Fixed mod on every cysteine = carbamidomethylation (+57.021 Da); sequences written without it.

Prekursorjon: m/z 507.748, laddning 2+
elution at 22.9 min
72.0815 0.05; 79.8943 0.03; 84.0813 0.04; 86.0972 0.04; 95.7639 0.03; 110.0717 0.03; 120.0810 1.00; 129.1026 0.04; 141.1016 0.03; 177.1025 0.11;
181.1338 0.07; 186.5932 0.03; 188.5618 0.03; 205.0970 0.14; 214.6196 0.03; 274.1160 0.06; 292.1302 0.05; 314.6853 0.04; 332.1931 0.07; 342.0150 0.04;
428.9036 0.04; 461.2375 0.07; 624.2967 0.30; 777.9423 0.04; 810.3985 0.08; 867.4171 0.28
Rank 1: FGSVYEGQK
Match probability: 0.99
Alternative assignments: n/a
Elemental formula: C46H67N11O15
Calculated mass: 1013.4818 Da
Explained intensity: 83%
Bond coverage: 6 of 8
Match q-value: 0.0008
Order taken from the database: G7-K9
Identified fragments: 72.0815: immonium V, 84.0813: immonium K-NH3, 120.0810: immonium F, 129.1026: y1-H2O, 177.1025: a2, 205.0970: b2, 274.1160: b3-H2O, 292.1302: b3, 332.1931: y3, 461.2375: y4, 624.2967: y5, 810.3985: y7, 867.4171: y8

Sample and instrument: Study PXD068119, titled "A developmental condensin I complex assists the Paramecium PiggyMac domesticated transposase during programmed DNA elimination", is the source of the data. Source species: Paramecium tetraurelia. Enzymatic digestion was performed using trypsin. Source instrument: timsTOF Pro 2.